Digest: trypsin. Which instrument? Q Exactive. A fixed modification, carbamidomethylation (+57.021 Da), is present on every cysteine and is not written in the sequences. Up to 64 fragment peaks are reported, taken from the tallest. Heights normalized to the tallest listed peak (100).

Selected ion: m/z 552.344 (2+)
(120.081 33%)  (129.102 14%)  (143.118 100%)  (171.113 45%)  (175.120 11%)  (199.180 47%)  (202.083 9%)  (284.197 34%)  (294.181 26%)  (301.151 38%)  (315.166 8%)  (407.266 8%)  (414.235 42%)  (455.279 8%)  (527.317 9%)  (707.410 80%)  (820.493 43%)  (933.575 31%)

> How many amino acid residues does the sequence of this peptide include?
10 amino acid residues.

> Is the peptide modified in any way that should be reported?
The answer is no.

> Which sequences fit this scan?
GILISNVIFK
Estimated confidence: confident

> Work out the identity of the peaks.
120.081 is imm(F); 129.102 is y1-H2O+; 143.118 is a2+; 171.113 is b2+; 202.083 is internal SN; 284.197 is b3+; 294.181 is y2+; 301.151 is internal SNV; 315.166 is internal ISN; 407.266 is y3+; 414.235 is internal ISNV; 707.410 is y6+; 820.493 is y7+; 933.575 is y8+

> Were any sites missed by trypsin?
Zero.

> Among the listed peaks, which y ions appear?
y2, y3, y6, y7 and y8.